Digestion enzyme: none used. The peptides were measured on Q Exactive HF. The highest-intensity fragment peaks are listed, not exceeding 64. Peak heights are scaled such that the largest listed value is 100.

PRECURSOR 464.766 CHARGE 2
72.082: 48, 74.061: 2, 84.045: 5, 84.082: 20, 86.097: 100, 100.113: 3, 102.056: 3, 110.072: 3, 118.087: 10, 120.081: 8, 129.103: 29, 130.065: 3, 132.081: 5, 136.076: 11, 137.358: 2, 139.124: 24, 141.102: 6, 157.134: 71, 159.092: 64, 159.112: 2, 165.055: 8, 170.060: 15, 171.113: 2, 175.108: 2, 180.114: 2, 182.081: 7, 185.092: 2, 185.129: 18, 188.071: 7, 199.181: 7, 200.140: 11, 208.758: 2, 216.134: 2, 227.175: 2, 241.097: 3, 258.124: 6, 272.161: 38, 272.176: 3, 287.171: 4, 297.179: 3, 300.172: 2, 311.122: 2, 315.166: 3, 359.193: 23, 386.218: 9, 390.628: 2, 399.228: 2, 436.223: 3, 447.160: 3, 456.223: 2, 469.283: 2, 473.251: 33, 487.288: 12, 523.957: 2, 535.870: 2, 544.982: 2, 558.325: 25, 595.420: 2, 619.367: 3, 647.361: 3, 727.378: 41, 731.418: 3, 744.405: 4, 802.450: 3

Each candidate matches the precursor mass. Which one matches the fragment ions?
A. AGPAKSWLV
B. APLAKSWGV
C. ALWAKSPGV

C: ALWAKSPGV.

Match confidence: 0.99
Explained peaks: 118.09 [y1 +V] | 175.11 [y2 +G] | 272.16 [y3 +P] | 359.19 [y4 +S] | 487.29 [y5 +K] | 558.33 [y6 +A] | 744.41 [y7 +W] | 185.13 [b2 +AL] | 727.38 [y7-17] | 157.13 [a2] | 185.09 [int SP] | 200.14 [int AK] | 216.13 [int KS] | 258.12 [int WA] | 272.18 [int LW-28] | 287.17 [int AKS] | 300.17 [int LW] | 386.22 [int WAK] | 473.25 [int WAKS] | 72.08 [Imm-V] | 84.08 [Imm-K-17] | 86.10 [Imm-L/I] | 159.09 [Imm-W]